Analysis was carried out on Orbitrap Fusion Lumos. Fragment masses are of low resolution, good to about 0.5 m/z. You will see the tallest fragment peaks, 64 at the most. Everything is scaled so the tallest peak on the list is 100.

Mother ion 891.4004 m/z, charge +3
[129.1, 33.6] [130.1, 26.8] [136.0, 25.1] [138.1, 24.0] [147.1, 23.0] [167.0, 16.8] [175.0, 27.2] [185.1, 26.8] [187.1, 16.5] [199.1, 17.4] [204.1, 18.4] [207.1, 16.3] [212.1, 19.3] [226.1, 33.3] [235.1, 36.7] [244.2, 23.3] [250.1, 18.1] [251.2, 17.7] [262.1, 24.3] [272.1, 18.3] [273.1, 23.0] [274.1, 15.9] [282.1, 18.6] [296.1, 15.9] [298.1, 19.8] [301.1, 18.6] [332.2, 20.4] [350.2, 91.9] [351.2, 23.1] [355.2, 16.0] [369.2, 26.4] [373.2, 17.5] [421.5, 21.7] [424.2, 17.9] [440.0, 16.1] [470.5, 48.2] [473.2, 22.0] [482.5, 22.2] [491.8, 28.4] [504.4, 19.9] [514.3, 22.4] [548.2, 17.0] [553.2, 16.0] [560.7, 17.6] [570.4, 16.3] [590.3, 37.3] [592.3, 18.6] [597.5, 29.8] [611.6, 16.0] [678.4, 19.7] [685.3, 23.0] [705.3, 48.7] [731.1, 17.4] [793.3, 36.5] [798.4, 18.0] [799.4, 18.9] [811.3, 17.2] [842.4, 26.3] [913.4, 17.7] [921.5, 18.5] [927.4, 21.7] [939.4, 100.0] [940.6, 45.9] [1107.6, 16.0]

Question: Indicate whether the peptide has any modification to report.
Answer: Yes, it is modified: phosphorylation on S10.

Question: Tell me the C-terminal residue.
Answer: Residue: lysine (K).

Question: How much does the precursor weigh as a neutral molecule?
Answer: 2671.179 Da, calculated as (m/z − 1.00728) × 3.

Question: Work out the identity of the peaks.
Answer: y8 939.4 | b3 350.2 | y6 705.3 | y8++ 470.5 | y8 M+1 940.6 | y5 590.3 | y1-H2O 129.1 | a2 185.1 | y7 842.4 | immonium Y 136.0 | y2 262.1 | b3 M+1 351.2 | b6 685.3 | y1 147.1 | b8 927.4 | b3-H2O 332.2 | b7 798.4 | b5 570.4

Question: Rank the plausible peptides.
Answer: VLHYGDLEES[+79.9663]PQGEVPHDSLQDK
Confidence in the match: very strong, 99%

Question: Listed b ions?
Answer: b3, b5, b6, b7 and b8.

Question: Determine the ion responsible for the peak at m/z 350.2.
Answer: m/z 350.2 is b3: the first 3 residues (VLH), charge 1+.

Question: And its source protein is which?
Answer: Engulfment and cell motility protein 1 (Elmo1, Q8BPU7), residues 585 to 607.

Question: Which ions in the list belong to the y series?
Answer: y1, y2, y5, y6, y7 and y8.